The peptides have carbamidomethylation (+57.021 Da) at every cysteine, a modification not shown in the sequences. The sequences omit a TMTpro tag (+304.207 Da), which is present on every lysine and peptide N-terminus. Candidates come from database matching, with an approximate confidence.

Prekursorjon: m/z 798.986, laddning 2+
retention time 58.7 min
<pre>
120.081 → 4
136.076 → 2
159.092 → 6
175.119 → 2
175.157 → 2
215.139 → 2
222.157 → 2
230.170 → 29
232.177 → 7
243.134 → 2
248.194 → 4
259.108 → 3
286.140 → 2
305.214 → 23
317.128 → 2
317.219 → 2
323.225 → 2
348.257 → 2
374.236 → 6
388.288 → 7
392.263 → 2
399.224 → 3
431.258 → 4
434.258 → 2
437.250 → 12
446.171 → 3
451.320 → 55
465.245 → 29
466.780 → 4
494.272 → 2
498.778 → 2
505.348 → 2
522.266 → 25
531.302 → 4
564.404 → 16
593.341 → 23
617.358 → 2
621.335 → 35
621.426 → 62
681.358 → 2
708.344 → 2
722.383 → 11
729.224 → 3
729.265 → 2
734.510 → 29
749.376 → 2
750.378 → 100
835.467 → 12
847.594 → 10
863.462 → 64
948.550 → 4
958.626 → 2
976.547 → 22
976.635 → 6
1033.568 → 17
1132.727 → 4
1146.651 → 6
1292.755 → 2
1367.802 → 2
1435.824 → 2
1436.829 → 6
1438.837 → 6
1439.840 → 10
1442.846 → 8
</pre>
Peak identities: 451.320 (y1); 564.404 (y2); 621.426 (y3); 734.510 (y4); 847.594 (y5); 976.635 (y6); 1132.727 (y8); 465.245 (b1); 522.266 (b2); 621.335 (b3); 750.378 (b4); 863.462 (b5); 976.547 (b6); 1033.568 (b7); 1146.651 (b8); 958.626 (y6-H2O); 437.250 (a1); 494.272 (a2); 593.341 (a3); 722.383 (a4); 835.467 (a5); 948.550 (a6); 215.139 (int. EI-CO); 243.134 (int. EI); 286.140 (int. GVE); 399.224 (int. GVEI); 305.214 (tag ion)
Putative peptide: CGVEIIGLK (secure, 99%)
PTMs: only the fixed ones | Chemical formula: C59[13C]14H127N13[15N]4O19S | Calculated mass: 1595.9566 Da | Share of listed intensity explained: 79% | Bond coverage: 8 of 8 | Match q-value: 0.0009 | Species: Rattus norvegicus | Stretches of unproven order: none

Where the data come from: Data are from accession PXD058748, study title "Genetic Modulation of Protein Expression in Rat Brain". Organism of origin: Rattus norvegicus. Sample conditions: material: whole brain. Digest: trypsin. Precursors were fragmented using HCD; instrument: Orbitrap Fusion.